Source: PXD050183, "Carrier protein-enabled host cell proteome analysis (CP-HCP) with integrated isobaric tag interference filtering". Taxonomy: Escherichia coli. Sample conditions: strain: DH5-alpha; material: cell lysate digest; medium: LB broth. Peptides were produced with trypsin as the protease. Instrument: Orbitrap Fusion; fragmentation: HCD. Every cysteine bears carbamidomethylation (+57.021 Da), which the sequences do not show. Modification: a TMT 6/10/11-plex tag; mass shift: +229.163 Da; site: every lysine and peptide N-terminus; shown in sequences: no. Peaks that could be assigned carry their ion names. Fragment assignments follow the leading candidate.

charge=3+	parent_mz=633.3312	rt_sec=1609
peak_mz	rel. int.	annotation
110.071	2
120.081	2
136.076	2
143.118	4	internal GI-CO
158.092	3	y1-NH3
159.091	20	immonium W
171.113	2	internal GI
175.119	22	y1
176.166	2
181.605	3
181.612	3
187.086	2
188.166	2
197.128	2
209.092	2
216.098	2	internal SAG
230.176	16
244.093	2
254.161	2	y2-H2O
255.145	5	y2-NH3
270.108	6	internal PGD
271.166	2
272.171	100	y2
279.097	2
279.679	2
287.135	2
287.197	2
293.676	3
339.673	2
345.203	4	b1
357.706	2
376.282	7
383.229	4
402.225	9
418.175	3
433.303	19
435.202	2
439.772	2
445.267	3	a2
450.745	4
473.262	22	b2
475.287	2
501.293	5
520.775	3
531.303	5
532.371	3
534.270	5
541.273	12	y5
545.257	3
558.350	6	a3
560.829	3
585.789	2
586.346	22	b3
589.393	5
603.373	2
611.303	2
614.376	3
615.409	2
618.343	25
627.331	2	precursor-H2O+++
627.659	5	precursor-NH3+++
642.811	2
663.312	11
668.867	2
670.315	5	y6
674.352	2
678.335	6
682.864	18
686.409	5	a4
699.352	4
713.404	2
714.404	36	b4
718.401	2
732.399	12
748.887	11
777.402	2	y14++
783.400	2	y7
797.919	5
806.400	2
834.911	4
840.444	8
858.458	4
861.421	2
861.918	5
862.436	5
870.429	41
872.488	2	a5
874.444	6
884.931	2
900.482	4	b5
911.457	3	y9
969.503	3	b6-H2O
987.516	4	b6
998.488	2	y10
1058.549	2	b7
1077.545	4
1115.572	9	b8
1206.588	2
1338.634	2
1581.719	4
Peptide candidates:
1. DQIQWSAGIEPGDPR (confidence 99%)
Modified residues: only the fixed ones; Elemental formula: C80[13C]4H129N22[15N]O27; Monoisotopic mass: 1896.9533 Da; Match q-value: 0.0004; Measured neutral mass: 1896.972 Da